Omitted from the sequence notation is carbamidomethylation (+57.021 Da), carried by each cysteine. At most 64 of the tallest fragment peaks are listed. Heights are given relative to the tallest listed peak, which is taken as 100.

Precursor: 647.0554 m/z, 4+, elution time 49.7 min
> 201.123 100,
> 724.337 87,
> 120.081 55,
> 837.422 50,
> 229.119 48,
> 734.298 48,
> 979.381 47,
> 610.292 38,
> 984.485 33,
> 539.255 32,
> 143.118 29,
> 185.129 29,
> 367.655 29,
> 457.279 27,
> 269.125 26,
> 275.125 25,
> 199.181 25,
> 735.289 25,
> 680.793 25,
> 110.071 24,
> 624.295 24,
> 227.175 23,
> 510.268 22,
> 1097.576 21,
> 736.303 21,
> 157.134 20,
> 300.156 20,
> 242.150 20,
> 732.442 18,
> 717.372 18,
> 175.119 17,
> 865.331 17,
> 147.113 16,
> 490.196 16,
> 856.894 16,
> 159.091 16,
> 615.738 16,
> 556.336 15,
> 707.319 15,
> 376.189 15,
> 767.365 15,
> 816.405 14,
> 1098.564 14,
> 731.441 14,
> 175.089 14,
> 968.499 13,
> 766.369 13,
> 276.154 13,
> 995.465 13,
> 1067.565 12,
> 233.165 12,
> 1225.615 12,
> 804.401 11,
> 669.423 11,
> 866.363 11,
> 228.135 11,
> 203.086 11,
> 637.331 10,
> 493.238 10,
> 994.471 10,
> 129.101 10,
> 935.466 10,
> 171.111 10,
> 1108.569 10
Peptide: HHVMNDMNPGNLQLFINAYNSR
Estimated probability: 99%
Monoisotopic mass: 2584.2063 Da
Explained intensity: 50%
Bond coverage: 13 of 21
Measured neutral mass: 2584.192 Da
Peak identities:
> 201.123 100 ?,
> 724.337 87 y6,
> 120.081 55 immonium F,
> 837.422 50 y7,
> 229.119 48 ?,
> 734.298 48 b6,
> 979.381 47 b8,
> 610.292 38 y5,
> 984.485 33 y8,
> 539.255 32 y4,
> 143.118 29 ?,
> 185.129 29 ?,
> 367.655 29 b6²⁺,
> 457.279 27 ?,
> 269.125 26 int(NPG),
> 275.125 25 b2,
> 199.181 25 ?,
> 735.289 25 ?,
> 680.793 25 b12²⁺,
> 110.071 24 immonium H,
> 624.295 24 ?,
> 227.175 23 ?,
> 510.268 22 int(PGNLQ),
> 1097.576 21 y9,
> 736.303 21 b13-NH3²⁺,
> 157.134 20 ?,
> 300.156 20 ?,
> 242.150 20 int(LQ),
> 732.442 18 ?,
> 717.372 18 ?,
> 175.119 17 y1,
> 865.331 17 b7,
> 147.113 16 ?,
> 490.196 16 b8²⁺,
> 856.894 16 ?,
> 159.091 16 ?,
> 615.738 16 b11-NH3²⁺,
> 556.336 15 ?,
> 707.319 15 y6-NH3,
> 376.189 15 y3,
> 767.365 15 ?,
> 816.405 14 ?,
> 1098.564 14 ?,
> 731.441 14 ?,
> 175.089 14 ?,
> 968.499 13 ?,
> 766.369 13 ?,
> 276.154 13 ?,
> 995.465 13 ?,
> 1067.565 12 ?,
> 233.165 12 ?,
> 1225.615 12 y10,
> 804.401 11 ?,
> 669.423 11 ?,
> 866.363 11 ?,
> 228.135 11 int(NL),
> 203.086 11 ?,
> 637.331 10 ?,
> 493.238 10 ?,
> 994.471 10 ?,
> 129.101 10 ?,
> 935.466 10 ?,
> 171.111 10 ?,
> 1108.569 10 ?

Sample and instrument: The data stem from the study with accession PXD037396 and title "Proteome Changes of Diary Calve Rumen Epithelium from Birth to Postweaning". The sample comes from Bos taurus. Enzymatic digestion was performed using trypsin. Precursors were fragmented using HCD; instrument: Q Exactive HF.